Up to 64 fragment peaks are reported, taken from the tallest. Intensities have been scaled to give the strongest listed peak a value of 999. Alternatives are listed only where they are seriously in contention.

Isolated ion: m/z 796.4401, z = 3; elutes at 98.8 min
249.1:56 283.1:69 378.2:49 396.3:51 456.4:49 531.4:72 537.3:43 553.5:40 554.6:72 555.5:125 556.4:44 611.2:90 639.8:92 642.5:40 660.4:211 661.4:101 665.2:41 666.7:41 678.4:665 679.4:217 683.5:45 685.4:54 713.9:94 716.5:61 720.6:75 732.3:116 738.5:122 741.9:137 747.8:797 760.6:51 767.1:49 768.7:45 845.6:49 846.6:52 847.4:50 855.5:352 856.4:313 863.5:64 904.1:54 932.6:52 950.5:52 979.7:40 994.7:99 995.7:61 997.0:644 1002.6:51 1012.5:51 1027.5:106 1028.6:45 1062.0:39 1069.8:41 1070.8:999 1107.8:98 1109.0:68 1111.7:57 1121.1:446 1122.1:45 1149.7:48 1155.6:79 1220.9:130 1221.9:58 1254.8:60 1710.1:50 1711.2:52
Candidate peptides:
#1 SAIALVKPTILLGC[+57.0215]SGQPGKFTE, 0.99
Molecular formula: C107H179N27O32S | Share of listed intensity explained: 62% | Bonds covered: 14 of 22 | Protein: NAD-dependent malic enzyme (mae2, P40375) | Protein positions: 377-399 | Taxon: Schizosaccharomyces pombe | Neutral mass: 2386.298 Da
What each peak is: 249.1 [y2+], 378.2 [y3-H2O+], 396.3 [y3+], 456.4 [b5+], 554.6 [b11++], 555.5 [b6+], 556.4 [b6+ M+1], 611.2 [b12++], 639.8 [b13++], 660.4 [y6-H2O+], 678.4 [y6+], 679.4 [y6+ M+1], 683.5 [b7+], 713.9 [b21+++], 741.9 [b22-H2O+++ or b22-NH3+++], 747.8 [b22+++], 855.5 [b17++], 863.5 [y8+], 904.1 [b18++], 950.5 [y9+], 994.7 [b10+], 995.7 [b10+ M+1], 997.0 [b20++], 1107.8 [b11+], 1111.7 [b22-H2O++], 1121.1 [b22++], 1149.7 [y11-H2O+], 1220.9 [b12+], 1221.9 [b12+ M+1], 1710.1 [b17+], 1711.2 [b17+ M+1]

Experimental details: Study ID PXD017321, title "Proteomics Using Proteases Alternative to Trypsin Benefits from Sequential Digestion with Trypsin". The sample material stems from Schizosaccharomyces pombe OY26. Sample details: strain: oy26; material: whole cell lysate; extract: in-gel digest with GluC. The protein sample was treated with Glu-C for digestion. For these measurements the instrument was LTQ Orbitrap Elite and fragmentation was done by CID. Low-resolution MS/MS; allow 0.5 m/z on fragment masses.